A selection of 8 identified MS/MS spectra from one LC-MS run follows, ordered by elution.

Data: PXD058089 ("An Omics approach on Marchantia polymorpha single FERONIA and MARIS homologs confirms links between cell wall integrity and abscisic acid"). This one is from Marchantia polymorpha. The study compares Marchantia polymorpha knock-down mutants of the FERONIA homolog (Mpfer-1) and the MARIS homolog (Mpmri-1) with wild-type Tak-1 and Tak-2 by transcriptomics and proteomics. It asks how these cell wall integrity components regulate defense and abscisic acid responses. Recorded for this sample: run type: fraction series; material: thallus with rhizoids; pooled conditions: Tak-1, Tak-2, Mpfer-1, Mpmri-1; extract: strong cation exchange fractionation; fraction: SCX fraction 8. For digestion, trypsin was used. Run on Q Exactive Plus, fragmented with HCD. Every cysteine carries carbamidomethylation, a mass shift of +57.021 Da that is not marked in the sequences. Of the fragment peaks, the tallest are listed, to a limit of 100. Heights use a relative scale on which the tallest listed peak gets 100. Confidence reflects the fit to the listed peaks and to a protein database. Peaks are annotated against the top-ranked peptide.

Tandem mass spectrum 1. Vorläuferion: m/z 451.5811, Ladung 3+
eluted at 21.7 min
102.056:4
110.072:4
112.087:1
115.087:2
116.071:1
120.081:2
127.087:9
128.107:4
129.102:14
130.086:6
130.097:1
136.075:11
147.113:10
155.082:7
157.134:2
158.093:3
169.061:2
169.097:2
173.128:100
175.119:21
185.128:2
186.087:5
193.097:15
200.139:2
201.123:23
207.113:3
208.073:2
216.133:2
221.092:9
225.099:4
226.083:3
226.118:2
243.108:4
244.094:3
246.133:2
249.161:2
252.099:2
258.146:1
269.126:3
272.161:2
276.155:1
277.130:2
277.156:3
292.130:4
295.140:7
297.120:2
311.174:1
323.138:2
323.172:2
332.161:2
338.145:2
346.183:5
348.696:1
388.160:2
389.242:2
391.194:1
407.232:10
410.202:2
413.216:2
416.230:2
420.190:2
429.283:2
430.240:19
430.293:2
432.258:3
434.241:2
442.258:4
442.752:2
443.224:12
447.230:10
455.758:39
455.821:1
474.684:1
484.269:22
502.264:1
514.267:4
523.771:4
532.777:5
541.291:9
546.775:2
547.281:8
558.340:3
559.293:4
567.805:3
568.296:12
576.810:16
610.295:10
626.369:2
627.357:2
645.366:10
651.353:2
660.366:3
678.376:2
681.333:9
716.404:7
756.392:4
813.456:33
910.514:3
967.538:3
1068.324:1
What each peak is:
y1 +R: 175.12
y4 +PGT: 430.24
y5 +K: 558.34
y6 +S: 645.37
y7 +A: 716.40
y8 +P: 813.46
y8 2+: 407.23
y9 +P: 910.51
y9 2+: 455.76
y10 +G: 967.54
y10 2+: 484.27
y11 2+ +N: 541.29
y12 2+ +A: 576.81
b2 +SI: 201.12
b3 +A: 272.16
b5 +NG: 443.22
y1-NH3: 158.09
y4-NH3: 413.22
y4-NH3 2+: 207.11
y6-H2O: 627.36
y11-NH3 2+: 532.78
y12-H2O 2+: 567.81
y12-NH3 2+: 568.30
b11-NH3 2+: 502.26
a2: 173.13
GP-CO internal: 127.09
GP internal: 155.08
IA-CO internal: 157.13
PA internal: 169.10
IA internal: 185.13
AN internal: 186.09
SK internal: 216.13
ANG internal: 243.11
NGP internal: 269.13
GPPA internal: 323.17
imm R-NH3: 112.09
Leading candidate: SIANGPPASKPGTR
Confidence in the match: almost certain
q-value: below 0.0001
Taxon: Marchantia polymorpha
Order not fixed by the main ion series: S1-I2, P11-T13
Probably co-isolated: GYAYTGGGR, charge 2, m/z 451.21; its peaks: b2 221.09, b3 292.13, y4 346.18, y5 447.23, y6 610.30, y7 681.33

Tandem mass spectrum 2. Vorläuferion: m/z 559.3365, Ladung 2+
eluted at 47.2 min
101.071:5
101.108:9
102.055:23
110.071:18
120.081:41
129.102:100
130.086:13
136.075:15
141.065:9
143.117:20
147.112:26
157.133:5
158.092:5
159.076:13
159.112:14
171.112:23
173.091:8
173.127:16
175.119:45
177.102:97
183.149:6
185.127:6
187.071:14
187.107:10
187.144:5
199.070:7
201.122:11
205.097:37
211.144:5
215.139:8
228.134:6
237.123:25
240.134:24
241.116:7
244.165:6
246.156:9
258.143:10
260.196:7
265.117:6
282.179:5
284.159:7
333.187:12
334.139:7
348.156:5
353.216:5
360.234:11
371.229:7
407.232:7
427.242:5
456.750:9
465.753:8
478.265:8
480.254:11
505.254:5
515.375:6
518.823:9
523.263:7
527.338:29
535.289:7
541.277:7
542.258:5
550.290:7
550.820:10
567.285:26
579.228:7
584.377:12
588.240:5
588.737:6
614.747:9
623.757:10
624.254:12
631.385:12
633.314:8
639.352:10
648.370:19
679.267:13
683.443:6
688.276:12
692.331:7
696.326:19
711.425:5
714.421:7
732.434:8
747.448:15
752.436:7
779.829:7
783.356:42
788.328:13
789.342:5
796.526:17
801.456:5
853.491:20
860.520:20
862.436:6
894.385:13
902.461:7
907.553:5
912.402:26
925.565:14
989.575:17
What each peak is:
y1 +K: 147.11
y2 +L: 260.20
y3 +M[+15.9949]: 407.23
y4 +Q: 535.29
y5 +L: 648.37
y6 +V: 747.45
y7 +L: 860.52
y8 +E: 989.58
b2 +KE: 258.14
b3 +L: 371.23
y1-H2O: 129.10
y1-NH3: 130.09
y5-CH4SO: 584.38
y6-CH4SO: 683.44
y7-CH4SO: 796.53
y8-CH4SO: 925.57
b2-H2O: 240.13
b2-NH3: 241.12
b3-H2O: 353.22
b8-CH4SO: 907.55
a1: 101.11
prec-CH4SO 2+: 527.34
prec-NH3 2+: 550.82
imm Q: 101.07
imm E: 102.06
Leading candidate: KELVLQM[+15.9949]LK
Confidence in the match: highly likely
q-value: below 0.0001
Taxon: Marchantia polymorpha
Order not fixed by the main ion series: none

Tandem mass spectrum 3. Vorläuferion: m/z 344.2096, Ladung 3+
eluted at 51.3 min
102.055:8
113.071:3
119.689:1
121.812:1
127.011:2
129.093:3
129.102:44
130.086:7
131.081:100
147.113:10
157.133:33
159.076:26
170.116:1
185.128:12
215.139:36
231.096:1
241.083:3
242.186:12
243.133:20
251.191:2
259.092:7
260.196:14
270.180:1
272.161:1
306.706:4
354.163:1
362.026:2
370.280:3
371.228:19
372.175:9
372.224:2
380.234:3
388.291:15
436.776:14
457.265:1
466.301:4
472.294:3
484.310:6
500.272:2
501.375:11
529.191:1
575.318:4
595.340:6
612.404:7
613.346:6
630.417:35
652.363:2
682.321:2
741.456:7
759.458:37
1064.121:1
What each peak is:
y1 +K: 147.11
y2 +L: 260.20
y3 +K: 388.29
y4 +I: 501.38
y4 2+: 251.19
y5 +E: 630.42
y6 +E: 759.46
y6 2+: 380.23
y7 2+ +L: 436.78
y8 2+ +A: 472.29
b2 +SA: 159.08
b3 +L: 272.16
y1-H2O: 129.10
y1-NH3: 130.09
y2-H2O: 242.19
y3-H2O: 370.28
y5-H2O: 612.40
y5-H2O 2+: 306.71
y6-H2O: 741.46
y6-H2O 2+: 371.23
a2: 131.08
AL-CO internal: 157.13
AL internal: 185.13
LE-CO internal: 215.14
EE-CO internal: 231.10
EE-H2O internal: 241.08
LE internal: 243.13
EE internal: 259.09
LEE-H2O internal: 354.16
LEE internal: 372.18
EIKL internal: 484.31
EEIK internal: 500.27
imm E: 102.06
Leading candidate: SALEEIKLK
Confidence in the match: almost certain
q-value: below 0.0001
Taxon: Marchantia polymorpha
Order not fixed by the main ion series: none

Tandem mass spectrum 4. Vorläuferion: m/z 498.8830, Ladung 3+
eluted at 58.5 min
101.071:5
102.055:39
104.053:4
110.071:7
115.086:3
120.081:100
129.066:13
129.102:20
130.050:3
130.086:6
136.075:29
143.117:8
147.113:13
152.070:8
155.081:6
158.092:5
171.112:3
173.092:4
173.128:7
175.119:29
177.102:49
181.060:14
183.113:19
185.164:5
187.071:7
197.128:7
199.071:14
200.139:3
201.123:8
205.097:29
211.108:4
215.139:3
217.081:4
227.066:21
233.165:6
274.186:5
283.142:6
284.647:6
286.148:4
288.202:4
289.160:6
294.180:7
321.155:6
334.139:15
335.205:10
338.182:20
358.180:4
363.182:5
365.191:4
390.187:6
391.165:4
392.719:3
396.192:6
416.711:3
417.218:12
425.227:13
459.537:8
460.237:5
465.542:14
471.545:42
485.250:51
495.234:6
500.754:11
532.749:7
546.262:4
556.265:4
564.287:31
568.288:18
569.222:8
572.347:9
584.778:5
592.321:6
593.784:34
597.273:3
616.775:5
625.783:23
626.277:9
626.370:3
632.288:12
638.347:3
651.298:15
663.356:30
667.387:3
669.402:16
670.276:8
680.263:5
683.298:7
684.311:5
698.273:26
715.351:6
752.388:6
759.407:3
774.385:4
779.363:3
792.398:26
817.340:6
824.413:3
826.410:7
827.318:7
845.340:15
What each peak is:
y1 +R: 175.12
y2 +Y: 338.18
y3 +F: 485.25
y4 +M[+15.9949]: 632.29
y7 2+ +REF: 532.75
y8 2+ +E: 597.27
y9 2+ +G: 625.78
y10 2+ +D: 683.30
y1-NH3: 158.09
y2-NH3: 321.16
y4-CH4SO: 568.29
y5-CH4SO: 715.35
y7-CH4SO 2+: 500.75
y9-CH4SO 2+: 593.78
y9-H2O 2+: 616.78
y10-CH4SO 2+: 651.30
b2-H2O: 227.07
b6-H2O: 698.27
b7-H2O: 845.34
a1: 102.06
a2: 217.08
imm M: 104.05
imm F: 120.08
imm Y: 136.08
Leading candidate: EDGEREFM[+15.9949]FYR
Confidence in the match: almost certain
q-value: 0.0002
Order not fixed by the main ion series: R5-F7

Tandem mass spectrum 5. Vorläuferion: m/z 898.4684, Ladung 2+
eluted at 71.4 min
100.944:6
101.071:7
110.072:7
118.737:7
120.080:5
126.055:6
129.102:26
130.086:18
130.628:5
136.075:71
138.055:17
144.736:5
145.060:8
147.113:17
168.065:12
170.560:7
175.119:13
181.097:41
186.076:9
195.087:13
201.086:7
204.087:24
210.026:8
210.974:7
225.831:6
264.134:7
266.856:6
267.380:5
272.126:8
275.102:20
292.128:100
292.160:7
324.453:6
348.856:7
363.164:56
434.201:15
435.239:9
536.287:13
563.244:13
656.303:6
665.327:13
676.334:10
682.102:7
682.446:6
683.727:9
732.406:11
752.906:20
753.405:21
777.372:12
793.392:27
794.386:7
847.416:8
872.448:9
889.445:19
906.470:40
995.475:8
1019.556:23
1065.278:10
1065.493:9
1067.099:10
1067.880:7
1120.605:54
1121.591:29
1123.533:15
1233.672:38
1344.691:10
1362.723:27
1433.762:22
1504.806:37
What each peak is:
y1 +K: 147.11
y3 +CK: 435.24
y4 +T: 536.29
y5 +E: 665.33
y6 +Q: 793.39
y7 +L: 906.47
y8 +L: 1019.56
y9 +T: 1120.61
y10 +L: 1233.67
y11 +E: 1362.72
y12 +A: 1433.76
y13 +A: 1504.81
y13 2+: 752.91
b2 +YQ: 292.13
b3 +A: 363.16
b4 +A: 434.20
b5 +E: 563.24
b6 +L: 676.33
b7 +T: 777.37
y1-H2O: 129.10
y1-NH3: 130.09
b2-NH3: 275.10
b8-H2O: 872.45
b12-NH3: 1344.69
a2: 264.13
prec-H2O 2+: 889.45
AE internal: 201.09
AAE internal: 272.13
imm Q: 101.07
imm Y: 136.08
y13 2+ M+1: 753.41
Leading candidate: YQAAELTLLQETCKK
Confidence in the match: almost certain
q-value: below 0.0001
Taxon: Marchantia polymorpha
Order not fixed by the main ion series: Y1-Q2, C13-K14

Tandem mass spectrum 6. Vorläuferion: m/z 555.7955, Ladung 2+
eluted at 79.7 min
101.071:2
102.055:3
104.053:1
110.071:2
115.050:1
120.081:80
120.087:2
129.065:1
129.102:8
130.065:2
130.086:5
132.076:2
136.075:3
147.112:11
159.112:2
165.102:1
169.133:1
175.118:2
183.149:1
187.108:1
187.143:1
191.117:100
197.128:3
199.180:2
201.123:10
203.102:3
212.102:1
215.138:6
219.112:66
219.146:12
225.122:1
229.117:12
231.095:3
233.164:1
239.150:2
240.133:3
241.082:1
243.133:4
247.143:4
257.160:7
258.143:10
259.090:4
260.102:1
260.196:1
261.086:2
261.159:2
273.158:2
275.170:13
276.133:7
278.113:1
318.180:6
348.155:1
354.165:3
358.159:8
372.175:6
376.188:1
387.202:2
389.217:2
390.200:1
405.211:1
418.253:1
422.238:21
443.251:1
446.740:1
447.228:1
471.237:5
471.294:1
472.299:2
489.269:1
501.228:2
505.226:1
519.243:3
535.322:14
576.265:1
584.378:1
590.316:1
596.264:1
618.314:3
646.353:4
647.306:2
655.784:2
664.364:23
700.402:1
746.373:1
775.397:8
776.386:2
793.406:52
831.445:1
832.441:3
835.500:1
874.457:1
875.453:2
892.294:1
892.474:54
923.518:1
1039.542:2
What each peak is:
y1 +K: 147.11
y2 +Q: 275.17
y3 +F: 422.24
y4 +L: 535.32
y5 +E: 664.36
y6 +E: 793.41
y7 +V: 892.47
y7 2+: 446.74
y8 +F: 1039.54
b2 +AF: 219.11
b3 +V: 318.18
b5 +EE: 576.27
y1-H2O: 129.10
y1-NH3: 130.09
y2-H2O: 257.16
y2-NH3: 258.14
y3-NH3: 405.21
y5-H2O: 646.35
y6-H2O: 775.40
y6-NH3: 776.39
y7-H2O: 874.46
y7-NH3: 875.45
a2: 191.12
VE-CO internal: 201.12
EL-CO internal: 215.14
EL-H2O internal: 225.12
VE internal: 229.12
EE-CO internal: 231.10
LF-CO internal: 233.16
EE-H2O internal: 241.08
EL internal: 243.13
FV internal: 247.14
EE internal: 259.09
LF internal: 261.16
FQ internal: 276.13
EEL-H2O internal: 354.17
VEE internal: 358.16
EEL internal: 372.18
FVE internal: 376.19
LFQ internal: 389.22
ELF internal: 390.20
FVEE internal: 505.23
EELF internal: 519.24
imm Q: 101.07
imm E: 102.06
imm F: 120.08
Leading candidate: AFVEELFQK
Confidence in the match: almost certain
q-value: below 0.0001
Taxon: Marchantia polymorpha
Order not fixed by the main ion series: none

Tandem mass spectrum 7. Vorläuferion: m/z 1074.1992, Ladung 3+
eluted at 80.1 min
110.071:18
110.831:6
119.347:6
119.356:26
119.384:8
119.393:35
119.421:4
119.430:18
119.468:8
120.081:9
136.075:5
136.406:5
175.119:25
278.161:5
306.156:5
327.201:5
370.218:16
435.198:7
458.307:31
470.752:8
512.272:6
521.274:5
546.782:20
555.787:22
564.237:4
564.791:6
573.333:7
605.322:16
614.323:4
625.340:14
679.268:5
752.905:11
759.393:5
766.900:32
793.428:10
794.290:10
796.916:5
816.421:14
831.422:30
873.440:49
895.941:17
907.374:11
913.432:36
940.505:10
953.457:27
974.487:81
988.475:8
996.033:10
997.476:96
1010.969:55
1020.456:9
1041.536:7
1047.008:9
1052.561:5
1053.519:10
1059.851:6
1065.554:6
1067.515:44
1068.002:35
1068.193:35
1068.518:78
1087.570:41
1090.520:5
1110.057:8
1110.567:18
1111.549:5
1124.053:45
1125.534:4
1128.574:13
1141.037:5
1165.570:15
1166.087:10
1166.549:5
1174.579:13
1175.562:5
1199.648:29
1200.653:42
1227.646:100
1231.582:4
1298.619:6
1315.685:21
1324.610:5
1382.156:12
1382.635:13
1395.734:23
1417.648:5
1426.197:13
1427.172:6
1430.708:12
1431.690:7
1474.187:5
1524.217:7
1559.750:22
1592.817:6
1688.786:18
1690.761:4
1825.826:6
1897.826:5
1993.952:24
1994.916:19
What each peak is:
y1 +R: 175.12
y4 +ALV: 458.31
y5 +D: 573.33
y7 +GE: 759.39
y8 +G: 816.42
y9 +G: 873.44
y10 +T: 974.49
y11 +L: 1087.57
y12 +L: 1200.65
y13 +D: 1315.69
y14 +D: 1430.71
y15 +E: 1559.75
y16 +E: 1688.79
y17 2+ +H: 913.43
y19 +PA: 1993.95
y19 2+: 997.48
y20 2+ +V: 1047.01
y21 2+ +S: 1090.52
y22 2+ +T: 1141.04
y25 2+ +PAF: 1298.62
y28 2+ +PSA: 1426.20
b3 +VNR: 370.22
b6 +PSA: 625.34
b8 +PA: 793.43
b9 +F: 940.51
b9 2+: 470.75
b10 +T: 1041.54
b10 2+: 521.27
b11 +S: 1128.57
b11 2+: 564.79
b12 +V: 1227.65
b12 2+: 614.32
b14 +PA: 1395.73
b15 2+ +H: 766.90
b16 2+ +E: 831.42
b17 2+ +E: 895.94
b18 2+ +D: 953.46
b19 2+ +D: 1010.97
b20 2+ +L: 1067.52
b21 2+ +L: 1124.05
b22 2+ +T: 1174.58
b24 2+ +GG: 1231.58
b27 2+ +GED: 1382.16
b28 2+ +A: 1417.65
b29 2+ +L: 1474.19
y5-H2O 2+: 278.16
y19-H2O 2+: 988.48
b10-H2O 2+: 512.27
b11-H2O: 1110.57
b11-NH3: 1111.55
b11-H2O 2+: 555.79
b12-H2O 2+: 605.32
b22-H2O 2+: 1165.57
a12: 1199.65
prec-H2O 3+: 1068.19
prec-NH3 3+: 1068.52
PAH internal: 306.16
PAHE internal: 435.20
PAHEE internal: 564.24
PAHEED internal: 679.27
imm H: 110.07
imm F: 120.08
Leading candidate: VNRPSAPAFTSVPAHEEDDLLTGGGEDALVR
Confidence in the match: almost certain
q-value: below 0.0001
Order not fixed by the main ion series: V1-R3, P4-A6, P7-A8, P13-A14, G25-E26

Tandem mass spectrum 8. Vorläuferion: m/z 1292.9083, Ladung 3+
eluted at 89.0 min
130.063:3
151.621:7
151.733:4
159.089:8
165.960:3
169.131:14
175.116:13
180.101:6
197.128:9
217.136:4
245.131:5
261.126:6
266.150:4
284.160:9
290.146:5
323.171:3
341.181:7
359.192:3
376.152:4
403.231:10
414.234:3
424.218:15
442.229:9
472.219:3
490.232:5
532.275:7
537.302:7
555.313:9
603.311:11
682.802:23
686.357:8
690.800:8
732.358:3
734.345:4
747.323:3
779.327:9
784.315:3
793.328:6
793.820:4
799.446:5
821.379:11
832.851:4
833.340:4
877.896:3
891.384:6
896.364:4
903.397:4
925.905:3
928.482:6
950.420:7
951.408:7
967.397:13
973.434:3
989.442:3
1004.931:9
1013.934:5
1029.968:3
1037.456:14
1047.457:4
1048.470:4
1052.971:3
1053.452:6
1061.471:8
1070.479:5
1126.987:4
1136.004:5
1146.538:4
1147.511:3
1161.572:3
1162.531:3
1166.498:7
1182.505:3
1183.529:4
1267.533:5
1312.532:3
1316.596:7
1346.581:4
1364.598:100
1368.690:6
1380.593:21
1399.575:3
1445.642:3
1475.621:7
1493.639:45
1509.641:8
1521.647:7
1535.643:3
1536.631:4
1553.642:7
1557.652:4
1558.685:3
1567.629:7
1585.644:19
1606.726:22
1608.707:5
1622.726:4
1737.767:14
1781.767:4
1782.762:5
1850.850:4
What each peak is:
y1 +R: 175.12
y2 +D: 290.15
y3 +L: 403.23
y4 +E: 532.28
y5 +A: 603.31
y6 +M: 734.35
y7 +S: 821.38
y8 +E: 950.42
y9 +S: 1037.46
y10 +E: 1166.50
y11 +T: 1267.53
y12 +P: 1364.60
y12 2+: 682.80
y13 +E: 1493.64
y13 2+: 747.32
y14 +I: 1606.73
y15 +M: 1737.77
y16 +L: 1850.85
y19 2+ +SGT: 1048.47
y21 2+ +PV: 1146.54
b2 +LM[+15.9949]: 261.13
b3 +D: 376.15
b7: 896.36
b8 +A: 967.40
b11 +PTM[+15.9949]: 1312.53
b12 +S: 1399.58
b13 +W: 1585.64
b13 2+: 793.33
b15 +PV: 1781.77
b15 2+: 891.38
b18 2+ +SGT: 1013.93
b19 2+ +L: 1070.48
b20 2+ +M: 1136.00
y12-H2O: 1346.58
y13-H2O: 1475.62
b2-CH4SO: 197.13
b8-CH4SO: 903.40
b13-CH4SO: 1521.65
b13-H2O: 1567.63
b13-H2O 2+: 784.32
b14-H2O 2+: 832.85
b16-H2O 2+: 925.91
b18-H2O 2+: 1004.93
b19-H2O 2+: 1061.47
b20-H2O 2+: 1126.99
b21-H2O 2+: 1183.53
a13: 1557.65
LM-CO internal: 217.14
LM internal: 245.13
PVS-H2O internal: 266.15
PVS internal: 284.16
PVSG internal: 341.18
SGTL internal: 359.19
PVSGT internal: 442.23
PVSGTL internal: 555.31
b15 M+1: 1782.76
Leading candidate: LM[+15.9949]DYGYHAPTM[+15.9949]SWPVSGTLMIEPTESESMAELDR
Confidence in the match: almost certain
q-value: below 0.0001
Taxon: Marchantia polymorpha
Order not fixed by the main ion series: L1-M2, Y4-H7, P9-M11, P14-V15, S16-T18